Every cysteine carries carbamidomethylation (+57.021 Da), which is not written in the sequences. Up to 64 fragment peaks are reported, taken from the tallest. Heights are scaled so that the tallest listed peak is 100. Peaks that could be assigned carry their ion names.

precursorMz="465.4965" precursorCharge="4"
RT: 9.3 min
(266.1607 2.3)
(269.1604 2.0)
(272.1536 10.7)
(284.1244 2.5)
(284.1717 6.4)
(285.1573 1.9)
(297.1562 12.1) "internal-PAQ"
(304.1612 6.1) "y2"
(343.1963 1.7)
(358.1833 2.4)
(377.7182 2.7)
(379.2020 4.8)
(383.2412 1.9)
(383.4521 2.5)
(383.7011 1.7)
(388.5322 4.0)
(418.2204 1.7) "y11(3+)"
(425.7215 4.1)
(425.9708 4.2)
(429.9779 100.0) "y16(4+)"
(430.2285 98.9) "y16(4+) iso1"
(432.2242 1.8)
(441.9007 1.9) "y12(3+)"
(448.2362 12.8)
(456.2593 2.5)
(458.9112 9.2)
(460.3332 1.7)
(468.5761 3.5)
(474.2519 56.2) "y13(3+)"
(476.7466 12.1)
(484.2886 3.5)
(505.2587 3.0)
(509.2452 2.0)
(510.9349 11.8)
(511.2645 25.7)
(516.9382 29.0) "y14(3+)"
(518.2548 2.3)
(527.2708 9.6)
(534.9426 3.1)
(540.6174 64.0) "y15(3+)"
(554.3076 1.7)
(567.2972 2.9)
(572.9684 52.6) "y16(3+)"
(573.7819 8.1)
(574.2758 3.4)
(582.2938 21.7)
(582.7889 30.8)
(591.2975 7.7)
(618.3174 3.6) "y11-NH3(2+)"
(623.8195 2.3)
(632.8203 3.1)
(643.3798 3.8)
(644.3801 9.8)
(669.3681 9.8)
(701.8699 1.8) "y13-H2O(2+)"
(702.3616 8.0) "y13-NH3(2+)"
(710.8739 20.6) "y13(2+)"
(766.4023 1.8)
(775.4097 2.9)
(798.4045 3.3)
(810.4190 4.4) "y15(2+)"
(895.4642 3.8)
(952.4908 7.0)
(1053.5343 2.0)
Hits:
- AAPAQPAGPRPNAAREER	about even, 45%
- other	about even, 55%
Precursor neutral mass: 1857.957 Da

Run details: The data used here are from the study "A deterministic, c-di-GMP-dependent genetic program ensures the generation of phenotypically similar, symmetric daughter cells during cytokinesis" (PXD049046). The sample under study is from Myxococcus xanthus. The sample: material: cells; treatment: biotin 100 µM and cephalexin 35 µg/ml; time: 4 h; medium: 1% CTT liquid medium; extract: streptavidin enrichment of biotinylated proteins, on-bead tryptic digest. Proteins were proteolysed with trypsin. Recorded with HCD fragmentation (instrument: Orbitrap Exploris 480).